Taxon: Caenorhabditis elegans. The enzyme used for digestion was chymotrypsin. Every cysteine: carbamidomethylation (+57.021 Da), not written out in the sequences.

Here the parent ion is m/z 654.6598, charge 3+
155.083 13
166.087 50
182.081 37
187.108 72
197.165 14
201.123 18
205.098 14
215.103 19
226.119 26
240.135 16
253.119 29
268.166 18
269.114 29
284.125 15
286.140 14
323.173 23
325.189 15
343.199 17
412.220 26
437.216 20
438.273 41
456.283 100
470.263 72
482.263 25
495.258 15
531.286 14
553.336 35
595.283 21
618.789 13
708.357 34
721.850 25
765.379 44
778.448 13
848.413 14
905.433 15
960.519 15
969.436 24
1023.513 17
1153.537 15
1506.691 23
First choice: DVKLPPQNTGM(ox)GPEKTSF
Estimated probability: 0.99
Mods: oxidation on M11 | Calculated monoisotopic mass: 1960.9564 Da | Intensity explained: 69% | Bonds covered: 11 of 17 | Protein match: Large ribosomal subunit protein uL10 (rplp-0, Q93572) | Protein positions: 120-137 | Species: Caenorhabditis elegans | Observed mass: 1960.958 Da | Peptide ends: one end was not made by the enzyme | Residues whose order the peaks leave open: D1-V2, P6-Q7, N8-T9, G10-M11, P13-E14, K15-T16
Matched peaks:
155.083 13 internal-GP
166.087 50 y1
182.081 37 unassigned
187.108 72 a2
197.165 14 unassigned
201.123 18 unassigned
205.098 14 unassigned
215.103 19 b2
226.119 26 internal-PQ
240.135 16 unassigned
253.119 29 y2
268.166 18 b5-H2O 2+
269.114 29 unassigned
284.125 15 internal-GPE
286.140 14 unassigned
323.173 23 internal-PPQ
325.189 15 b3-H2O
343.199 17 b3
412.220 26 internal-GPEK
437.216 20 internal-PPQN
438.273 41 b4-H2O
456.283 100 b4
470.263 72 unassigned
482.263 25 y4
495.258 15 unassigned
531.286 14 unassigned
553.336 35 b5
595.283 21 internal-PPQNTG
618.789 13 unassigned
708.357 34 y6
721.850 25 unassigned
765.379 44 y7
778.448 13 b7
848.413 14 y8-CH4SO
905.433 15 y9-CH4SO
960.519 15 unassigned
969.436 24 y9
1023.513 17 unassigned
1153.537 15 unassigned
1506.691 23 y14